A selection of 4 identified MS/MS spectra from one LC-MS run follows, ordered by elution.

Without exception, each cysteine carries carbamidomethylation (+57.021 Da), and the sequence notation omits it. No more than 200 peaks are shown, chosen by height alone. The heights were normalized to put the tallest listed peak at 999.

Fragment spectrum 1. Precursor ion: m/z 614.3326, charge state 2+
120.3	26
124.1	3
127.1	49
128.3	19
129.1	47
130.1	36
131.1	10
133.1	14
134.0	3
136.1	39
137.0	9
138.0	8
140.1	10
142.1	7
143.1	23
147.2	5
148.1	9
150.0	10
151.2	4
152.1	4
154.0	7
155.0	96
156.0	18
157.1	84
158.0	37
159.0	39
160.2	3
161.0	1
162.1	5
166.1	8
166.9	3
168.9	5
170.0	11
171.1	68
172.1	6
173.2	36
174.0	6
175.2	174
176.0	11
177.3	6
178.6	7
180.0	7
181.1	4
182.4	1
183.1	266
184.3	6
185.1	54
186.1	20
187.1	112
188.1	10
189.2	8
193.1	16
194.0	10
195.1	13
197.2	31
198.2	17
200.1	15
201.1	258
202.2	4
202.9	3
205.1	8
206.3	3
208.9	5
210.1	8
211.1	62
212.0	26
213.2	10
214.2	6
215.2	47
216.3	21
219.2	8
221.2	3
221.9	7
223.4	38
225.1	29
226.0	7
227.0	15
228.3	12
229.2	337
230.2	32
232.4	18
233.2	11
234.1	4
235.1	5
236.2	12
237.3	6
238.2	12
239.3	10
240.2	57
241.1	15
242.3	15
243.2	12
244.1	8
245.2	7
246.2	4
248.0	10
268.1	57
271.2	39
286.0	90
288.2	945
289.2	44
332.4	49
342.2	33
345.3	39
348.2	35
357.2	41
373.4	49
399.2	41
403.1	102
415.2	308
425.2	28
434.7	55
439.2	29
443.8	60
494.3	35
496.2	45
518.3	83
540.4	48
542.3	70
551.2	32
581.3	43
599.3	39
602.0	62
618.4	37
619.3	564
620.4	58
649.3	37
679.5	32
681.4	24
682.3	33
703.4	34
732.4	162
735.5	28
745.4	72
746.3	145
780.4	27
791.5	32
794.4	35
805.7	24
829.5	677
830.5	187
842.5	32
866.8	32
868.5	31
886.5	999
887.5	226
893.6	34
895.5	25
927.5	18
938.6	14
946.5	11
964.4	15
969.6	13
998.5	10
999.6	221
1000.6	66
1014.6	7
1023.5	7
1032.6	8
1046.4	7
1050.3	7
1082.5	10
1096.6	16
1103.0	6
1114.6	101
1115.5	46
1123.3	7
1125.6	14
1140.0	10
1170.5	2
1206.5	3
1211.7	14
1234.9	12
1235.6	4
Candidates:
* LDIGPITDDIR | confident, 99%
Precursor error: -0.0 ppm | From protein: Long-chain-fatty-acid--AMP ligase FadD32 (fadD32, A0R618) | Location: 562-572 | Precursor neutral mass: 1226.651 Da
Ion assignments:
886.5  y8
288.2  y2
829.5  y7
619.3  y5
229.2  b2
415.2  y7 2+
201.1  a2
887.5  y8 isotope
999.6  y9
830.5  y7 isotope
175.2  y1
732.4  y6
403.1  y3
1114.6  y10
157.1  y1-H2O
518.3  y4
1000.6  y9 isotope
211.1  b2-H2O
443.8  y8 2+
620.4  y5 isotope
1115.5  y10 isotope
496.2  b5
399.2  b4
271.2  y2-NH3
342.2  b3
868.5  y8-H2O

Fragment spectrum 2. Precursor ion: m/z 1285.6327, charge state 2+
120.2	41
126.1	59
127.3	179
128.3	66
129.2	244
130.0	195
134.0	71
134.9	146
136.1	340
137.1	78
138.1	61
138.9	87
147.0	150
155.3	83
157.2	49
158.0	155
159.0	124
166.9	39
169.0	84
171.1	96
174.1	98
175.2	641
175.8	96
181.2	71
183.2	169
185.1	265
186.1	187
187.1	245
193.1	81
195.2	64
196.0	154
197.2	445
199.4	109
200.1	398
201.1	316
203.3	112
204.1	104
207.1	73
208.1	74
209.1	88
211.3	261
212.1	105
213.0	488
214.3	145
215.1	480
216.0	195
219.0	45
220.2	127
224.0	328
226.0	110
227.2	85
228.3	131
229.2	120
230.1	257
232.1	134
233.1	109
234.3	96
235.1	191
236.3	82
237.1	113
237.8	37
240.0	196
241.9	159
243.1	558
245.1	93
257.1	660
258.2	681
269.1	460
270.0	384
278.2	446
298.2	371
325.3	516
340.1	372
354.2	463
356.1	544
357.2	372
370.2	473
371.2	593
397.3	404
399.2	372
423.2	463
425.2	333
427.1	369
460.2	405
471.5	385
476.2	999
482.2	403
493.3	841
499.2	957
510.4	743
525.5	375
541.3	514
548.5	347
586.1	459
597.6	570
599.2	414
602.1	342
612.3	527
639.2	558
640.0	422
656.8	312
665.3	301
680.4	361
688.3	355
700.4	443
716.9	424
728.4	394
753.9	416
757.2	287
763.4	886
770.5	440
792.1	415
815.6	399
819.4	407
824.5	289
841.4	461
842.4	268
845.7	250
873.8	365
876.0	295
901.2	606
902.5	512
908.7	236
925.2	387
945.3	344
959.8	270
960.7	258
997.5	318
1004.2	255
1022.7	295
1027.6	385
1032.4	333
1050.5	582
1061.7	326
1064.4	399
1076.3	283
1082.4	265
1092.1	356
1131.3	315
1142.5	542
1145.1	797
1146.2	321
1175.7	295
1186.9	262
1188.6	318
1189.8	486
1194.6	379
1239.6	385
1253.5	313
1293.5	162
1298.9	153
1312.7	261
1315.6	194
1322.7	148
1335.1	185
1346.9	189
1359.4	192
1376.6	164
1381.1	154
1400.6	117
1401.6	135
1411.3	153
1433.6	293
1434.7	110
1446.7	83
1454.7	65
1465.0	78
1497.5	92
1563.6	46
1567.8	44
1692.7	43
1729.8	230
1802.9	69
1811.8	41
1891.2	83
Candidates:
* GAQIELSAAPAEPLGDATDASETISR | probable, 90%
Precursor error: +0.0 ppm | From protein: Acyl-CoA dehydrogenase domain protein (MSMEG_6512, A0R6D7) | Location: 196-221 | Precursor neutral mass: 2569.251 Da
Ion assignments:
476.2  y4
499.2  b5
763.4  y7
257.1  b3
175.2  y1
901.2  y18 2+
1050.5  y10
612.3  b6
370.2  b4
841.4  b9
770.5  b8
716.9  y14 2+
482.2  b5-NH3
824.5  b9-NH3
842.4  b9 isotope
129.2  b2
1729.8  y17
240.0  b3-NH3
245.1  y2-NH3
157.2  y1-H2O

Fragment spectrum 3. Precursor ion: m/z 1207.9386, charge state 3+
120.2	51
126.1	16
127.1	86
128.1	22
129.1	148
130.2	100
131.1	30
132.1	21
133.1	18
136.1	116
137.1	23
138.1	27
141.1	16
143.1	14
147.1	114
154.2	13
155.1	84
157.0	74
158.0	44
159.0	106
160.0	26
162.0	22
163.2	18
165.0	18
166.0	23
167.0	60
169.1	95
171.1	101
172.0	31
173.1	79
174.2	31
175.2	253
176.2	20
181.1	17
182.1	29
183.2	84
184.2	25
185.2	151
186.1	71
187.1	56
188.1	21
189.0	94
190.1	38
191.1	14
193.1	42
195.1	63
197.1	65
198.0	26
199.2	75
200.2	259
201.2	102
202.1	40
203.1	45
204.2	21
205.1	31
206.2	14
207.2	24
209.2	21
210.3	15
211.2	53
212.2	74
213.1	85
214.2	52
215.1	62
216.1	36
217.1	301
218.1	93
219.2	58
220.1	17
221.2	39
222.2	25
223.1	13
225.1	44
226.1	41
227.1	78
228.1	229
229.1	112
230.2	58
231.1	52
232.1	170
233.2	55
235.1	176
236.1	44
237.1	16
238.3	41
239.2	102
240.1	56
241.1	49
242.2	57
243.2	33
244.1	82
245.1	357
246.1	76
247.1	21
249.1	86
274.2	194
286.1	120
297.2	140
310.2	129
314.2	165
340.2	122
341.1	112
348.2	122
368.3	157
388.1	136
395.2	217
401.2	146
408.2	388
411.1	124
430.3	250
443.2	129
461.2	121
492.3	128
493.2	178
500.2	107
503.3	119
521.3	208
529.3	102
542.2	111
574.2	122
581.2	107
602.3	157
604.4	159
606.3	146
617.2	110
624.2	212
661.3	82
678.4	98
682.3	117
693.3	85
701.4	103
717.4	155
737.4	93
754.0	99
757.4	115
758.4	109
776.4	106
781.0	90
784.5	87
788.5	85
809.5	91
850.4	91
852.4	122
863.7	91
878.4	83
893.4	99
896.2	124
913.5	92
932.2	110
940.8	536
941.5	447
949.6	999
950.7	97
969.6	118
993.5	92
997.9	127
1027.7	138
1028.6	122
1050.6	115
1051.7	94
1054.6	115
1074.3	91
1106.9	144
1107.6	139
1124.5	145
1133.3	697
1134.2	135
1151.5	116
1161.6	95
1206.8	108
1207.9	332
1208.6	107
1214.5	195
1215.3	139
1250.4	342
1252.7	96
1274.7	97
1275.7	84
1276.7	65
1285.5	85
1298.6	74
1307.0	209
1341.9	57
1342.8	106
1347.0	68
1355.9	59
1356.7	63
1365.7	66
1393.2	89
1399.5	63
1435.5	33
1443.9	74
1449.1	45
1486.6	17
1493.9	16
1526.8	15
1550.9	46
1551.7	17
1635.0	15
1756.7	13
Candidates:
* SEPFYITTAIAYPNGVPHIGHAYEYIATDAIAR | confident, 99%
Precursor error: -0.0 ppm | From protein: Methionine--tRNA ligase (metG, I7FSA8) | Location: 2-34 | Precursor neutral mass: 3620.794 Da
Ion assignments:
949.6  y17 2+
1133.3  y21 2+
940.8  y17-H2O 2+
1250.4  y23 2+
217.1  b2
175.2  y1
430.3  y4
624.2  b5
1307.0  y24 2+
314.2  b3
717.4  y7
606.3  b5-H2O
1027.7  y19 2+ or b19-H2O 2+
443.2  b4-H2O
461.2  b4
286.1  a3
136.1  imm. Y
189.0  a2
737.4  b6
993.5  y9
1285.5  y11
199.2  b2-H2O
1356.7  y12
120.2  imm. F

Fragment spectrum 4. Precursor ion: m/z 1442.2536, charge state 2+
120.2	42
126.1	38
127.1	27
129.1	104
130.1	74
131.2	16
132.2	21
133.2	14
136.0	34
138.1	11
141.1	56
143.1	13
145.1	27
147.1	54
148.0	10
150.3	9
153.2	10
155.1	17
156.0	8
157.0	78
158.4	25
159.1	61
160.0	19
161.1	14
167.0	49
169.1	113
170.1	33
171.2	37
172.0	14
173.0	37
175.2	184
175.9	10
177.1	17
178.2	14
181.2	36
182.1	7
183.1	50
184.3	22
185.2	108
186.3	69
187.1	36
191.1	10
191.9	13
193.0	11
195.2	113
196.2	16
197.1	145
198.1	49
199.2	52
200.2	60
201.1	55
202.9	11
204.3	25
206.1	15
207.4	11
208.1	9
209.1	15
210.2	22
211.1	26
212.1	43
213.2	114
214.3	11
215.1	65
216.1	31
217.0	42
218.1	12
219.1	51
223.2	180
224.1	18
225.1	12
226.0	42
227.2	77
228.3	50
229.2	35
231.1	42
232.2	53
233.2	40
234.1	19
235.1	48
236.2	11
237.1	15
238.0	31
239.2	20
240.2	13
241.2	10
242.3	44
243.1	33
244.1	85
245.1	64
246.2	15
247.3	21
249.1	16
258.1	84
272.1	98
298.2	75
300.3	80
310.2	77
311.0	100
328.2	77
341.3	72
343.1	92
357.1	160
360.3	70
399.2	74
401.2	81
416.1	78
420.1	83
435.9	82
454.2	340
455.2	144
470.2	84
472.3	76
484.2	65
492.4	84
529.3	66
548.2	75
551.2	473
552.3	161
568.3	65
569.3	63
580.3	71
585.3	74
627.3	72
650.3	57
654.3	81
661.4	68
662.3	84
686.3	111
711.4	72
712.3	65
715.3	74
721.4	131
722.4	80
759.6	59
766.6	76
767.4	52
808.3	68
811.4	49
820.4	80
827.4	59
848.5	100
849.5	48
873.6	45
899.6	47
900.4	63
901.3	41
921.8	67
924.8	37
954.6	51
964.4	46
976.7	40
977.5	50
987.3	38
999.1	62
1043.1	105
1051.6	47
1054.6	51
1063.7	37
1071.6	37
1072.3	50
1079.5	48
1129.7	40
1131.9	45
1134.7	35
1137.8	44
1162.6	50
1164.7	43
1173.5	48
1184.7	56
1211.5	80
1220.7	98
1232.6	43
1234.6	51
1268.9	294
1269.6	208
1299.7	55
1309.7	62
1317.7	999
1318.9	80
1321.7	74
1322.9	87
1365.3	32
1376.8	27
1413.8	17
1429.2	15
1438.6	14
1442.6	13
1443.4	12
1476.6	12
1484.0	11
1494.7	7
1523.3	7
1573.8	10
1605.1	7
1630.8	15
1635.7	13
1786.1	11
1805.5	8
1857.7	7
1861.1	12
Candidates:
* HIPPPSGDPEAPLQALVTNLDASAFLGR | probable, 90%
Precursor error: -0.0 ppm | From protein: Large ribosomal subunit assembly factor BipA (typA, I7G6X1) | Location: 215-242 | Precursor neutral mass: 2882.493 Da
Ion assignments:
1268.9  y25 2+
175.2  y1
223.2  a2
721.4  y7
686.3  b7
492.4  y4
722.4  y7 isotope
328.2  y3-NH3
215.1  y2-NH3
650.3  y6
232.2  y2
1164.7  y11
120.2  imm. F
1063.7  y10
1376.8  y13

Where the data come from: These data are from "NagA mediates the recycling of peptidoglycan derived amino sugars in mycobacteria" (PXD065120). The sample under study is from Mycolicibacterium smegmatis. Experimental condition: material: whole cells; medium: Middlebrook 7H9; time: mid-exponential phase (OD600 0.8); genotype: nagA deletion mutant. enzyme=trypsin. The spectra were recorded on Orbitrap Fusion. MS2 resolution: low (0.5 m/z tolerance).